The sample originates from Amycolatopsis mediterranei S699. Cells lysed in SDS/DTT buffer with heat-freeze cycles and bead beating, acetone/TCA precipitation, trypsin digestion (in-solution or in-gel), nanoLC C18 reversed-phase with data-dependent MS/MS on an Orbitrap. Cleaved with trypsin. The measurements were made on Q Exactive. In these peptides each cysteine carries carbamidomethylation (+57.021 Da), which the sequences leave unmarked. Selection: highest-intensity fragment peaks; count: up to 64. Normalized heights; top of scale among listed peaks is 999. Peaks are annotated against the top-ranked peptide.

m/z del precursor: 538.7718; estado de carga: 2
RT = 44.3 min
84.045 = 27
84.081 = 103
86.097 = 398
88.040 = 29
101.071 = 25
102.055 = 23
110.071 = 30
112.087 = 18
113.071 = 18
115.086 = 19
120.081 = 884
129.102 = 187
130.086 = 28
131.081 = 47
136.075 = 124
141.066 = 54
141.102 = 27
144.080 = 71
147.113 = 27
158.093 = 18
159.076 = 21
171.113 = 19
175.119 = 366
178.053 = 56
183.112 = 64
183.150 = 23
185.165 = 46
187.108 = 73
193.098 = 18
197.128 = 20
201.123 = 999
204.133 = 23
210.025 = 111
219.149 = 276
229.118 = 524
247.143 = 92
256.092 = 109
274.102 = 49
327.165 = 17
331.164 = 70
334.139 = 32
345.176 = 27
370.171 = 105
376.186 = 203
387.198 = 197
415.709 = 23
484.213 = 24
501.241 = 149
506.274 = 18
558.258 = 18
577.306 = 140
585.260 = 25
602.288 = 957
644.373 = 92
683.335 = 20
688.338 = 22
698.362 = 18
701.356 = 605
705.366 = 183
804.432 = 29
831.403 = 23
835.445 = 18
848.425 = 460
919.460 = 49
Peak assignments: {"imm(L/I)": 86.10, "a1": 88.04, "imm(R-17)": 112.09, "imm(F)": 120.08, "y1-17": 158.09, "y1": 175.12, "a2": 201.12, "int(FV-28)": 219.15, "b2": 229.12, "int(FV)": 247.14, "y3-17": 370.17, "b3": 376.19, "y3": 387.20, "y7-18^2+": 415.71, "y4-17": 484.21, "y4": 501.24, "y5-17": 585.26, "y5": 602.29, "y6": 701.36, "y7-17": 831.40, "y7": 848.43}
First choice: DLFVTNPDR
Probability: 0.99
Not ruled out: none
Monoisotopic mass: 1075.5298 Da; Matched intensity: 74%; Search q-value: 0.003; From protein: Enolase (eno, A0A9R0UDF2); Taxon: Amycolatopsis mediterranei; Neutral mass: 1075.529 Da; Termini: one end was not made by the enzyme